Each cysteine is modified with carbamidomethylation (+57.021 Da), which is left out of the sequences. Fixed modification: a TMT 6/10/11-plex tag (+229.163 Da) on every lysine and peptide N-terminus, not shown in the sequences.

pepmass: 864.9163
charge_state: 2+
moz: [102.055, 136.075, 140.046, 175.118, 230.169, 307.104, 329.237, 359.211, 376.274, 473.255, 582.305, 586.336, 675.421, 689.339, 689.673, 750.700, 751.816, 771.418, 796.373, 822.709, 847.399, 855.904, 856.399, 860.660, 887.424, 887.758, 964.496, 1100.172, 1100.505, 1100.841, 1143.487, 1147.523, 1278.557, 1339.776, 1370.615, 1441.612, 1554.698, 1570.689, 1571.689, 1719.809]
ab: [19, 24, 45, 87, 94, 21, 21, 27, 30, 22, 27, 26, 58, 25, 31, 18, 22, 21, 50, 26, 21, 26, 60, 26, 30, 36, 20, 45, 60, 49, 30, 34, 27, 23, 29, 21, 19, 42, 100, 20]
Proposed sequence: ENLGQSCEMYIR
ID confidence: high, 99%
Monoisotopic mass: 1727.8174 Da; Precursor mass error: +0.4 ppm; Share of listed intensity explained: 42%; Protein's organism: Nematostella vectensis; Observed mass: 1727.818 Da
Fragment assignments: 102.055 is Imm-E, 136.075 is Imm-Y, 175.118 is y1, 230.169 is tag ion, 359.211 is b1, 473.255 is b2, 582.305 is y4, 586.336 is b3, 771.418 is b5, 855.904 is parent-H2O²⁺, 856.399 is parent-NH3²⁺, 1143.487 is y9, 1147.523 is b8, 1278.557 is b9, 1370.615 is y11, 1441.612 is b10, 1554.698 is b11

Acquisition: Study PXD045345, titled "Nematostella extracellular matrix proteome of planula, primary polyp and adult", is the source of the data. Sample: Nematostella vectensis. The sample: material: decellularized mesoglea (extracellular matrix). Digestion enzyme: trypsin. The data come from Q Exactive.